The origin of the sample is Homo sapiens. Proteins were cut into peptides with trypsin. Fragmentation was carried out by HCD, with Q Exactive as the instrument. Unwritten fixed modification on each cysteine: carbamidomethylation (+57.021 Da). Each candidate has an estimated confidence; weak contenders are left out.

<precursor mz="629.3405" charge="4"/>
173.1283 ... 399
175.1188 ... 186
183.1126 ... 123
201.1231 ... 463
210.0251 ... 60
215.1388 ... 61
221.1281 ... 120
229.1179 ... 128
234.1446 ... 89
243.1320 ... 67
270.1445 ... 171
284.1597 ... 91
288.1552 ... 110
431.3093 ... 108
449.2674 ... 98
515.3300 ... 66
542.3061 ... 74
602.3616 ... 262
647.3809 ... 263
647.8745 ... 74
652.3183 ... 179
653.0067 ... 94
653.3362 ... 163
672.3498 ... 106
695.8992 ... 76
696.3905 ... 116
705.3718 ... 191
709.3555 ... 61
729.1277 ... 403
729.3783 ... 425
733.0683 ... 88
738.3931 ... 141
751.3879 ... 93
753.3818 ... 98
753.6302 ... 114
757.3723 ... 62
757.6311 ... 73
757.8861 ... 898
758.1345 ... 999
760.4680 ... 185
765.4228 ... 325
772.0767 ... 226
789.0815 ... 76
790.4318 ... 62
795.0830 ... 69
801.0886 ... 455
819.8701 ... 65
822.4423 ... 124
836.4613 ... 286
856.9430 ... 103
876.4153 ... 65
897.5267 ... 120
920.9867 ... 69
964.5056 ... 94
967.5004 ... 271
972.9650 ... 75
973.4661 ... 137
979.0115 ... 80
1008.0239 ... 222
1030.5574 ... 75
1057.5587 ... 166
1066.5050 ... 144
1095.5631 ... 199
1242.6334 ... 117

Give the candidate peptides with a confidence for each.
ISTVVSSKEVNKFQMAYSNLLR (prob. 0.99)

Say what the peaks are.
y1 at 175.1188 | y4 at 515.3300 | y5 at 602.3616 | y6 at 765.4228 | y7 at 836.4613 | y8 at 967.5004 | y9 at 1095.5631 | y10 at 1242.6334 | y14^2 at 856.9430 | y15^2 at 920.9867 | y16^2 at 964.5056 | y17^2 at 1008.0239 | y17^3 at 672.3498 | y18^2 at 1057.5587 | y19^3 at 738.3931 | y20^3 at 772.0767 | y21^3 at 801.0886 | b2 at 201.1231 | b2-H2O at 183.1126 | b3-H2O at 284.1597 | a2 at 173.1283 | internal EV at 229.1179 | internal STV-H2O at 270.1445 | internal STV at 288.1552

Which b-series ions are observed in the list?
b2.

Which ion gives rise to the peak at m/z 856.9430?
The identity of the m/z 856.9430 peak is y14^2: the last 14 residues (EVNKFQMAYSNLLR), charge 2+.

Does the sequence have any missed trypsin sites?
Missed cleavages: 2; C-terminal to K8 and K12.